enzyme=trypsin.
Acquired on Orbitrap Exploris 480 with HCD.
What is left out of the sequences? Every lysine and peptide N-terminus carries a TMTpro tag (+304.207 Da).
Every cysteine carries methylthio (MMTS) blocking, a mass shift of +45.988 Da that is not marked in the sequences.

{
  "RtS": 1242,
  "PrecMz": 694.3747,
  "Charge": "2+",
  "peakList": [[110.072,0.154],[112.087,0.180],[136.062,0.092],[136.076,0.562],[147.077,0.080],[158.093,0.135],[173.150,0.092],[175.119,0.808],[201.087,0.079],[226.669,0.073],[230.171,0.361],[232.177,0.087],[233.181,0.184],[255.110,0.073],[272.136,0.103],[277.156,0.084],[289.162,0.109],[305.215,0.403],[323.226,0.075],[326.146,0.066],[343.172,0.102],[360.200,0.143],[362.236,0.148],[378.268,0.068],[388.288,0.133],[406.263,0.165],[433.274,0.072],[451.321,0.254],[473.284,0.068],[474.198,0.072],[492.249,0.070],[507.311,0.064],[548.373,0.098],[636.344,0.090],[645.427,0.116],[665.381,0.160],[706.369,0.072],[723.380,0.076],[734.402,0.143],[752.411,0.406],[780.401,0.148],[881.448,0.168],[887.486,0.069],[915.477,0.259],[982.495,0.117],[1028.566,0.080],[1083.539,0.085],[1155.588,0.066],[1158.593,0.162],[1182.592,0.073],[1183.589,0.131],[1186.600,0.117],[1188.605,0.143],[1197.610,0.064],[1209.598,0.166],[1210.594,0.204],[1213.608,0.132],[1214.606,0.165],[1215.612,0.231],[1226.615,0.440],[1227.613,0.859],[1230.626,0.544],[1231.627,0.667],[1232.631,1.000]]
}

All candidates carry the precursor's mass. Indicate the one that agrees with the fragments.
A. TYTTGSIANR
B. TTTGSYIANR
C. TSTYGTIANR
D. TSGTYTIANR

B.

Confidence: 0.99
Assigned peaks: 112.087 imm. R-NH3; 136.076 imm. Y; 158.093 y1-NH3; 175.119 y1; 272.136 y2-NH3; 289.162 y2; 305.215 cleaved tag; 343.172 y3-NH3; 360.200 y3; 378.268 a1; 406.263 b1; 473.284 y4; 507.311 b2; 636.344 y5; 665.381 b4; 723.380 y6; 734.402 b5-H2O; 752.411 b5; 780.401 y7; 881.448 y8; 887.486 a6; 915.477 b6; 982.495 y9; 1028.566 b7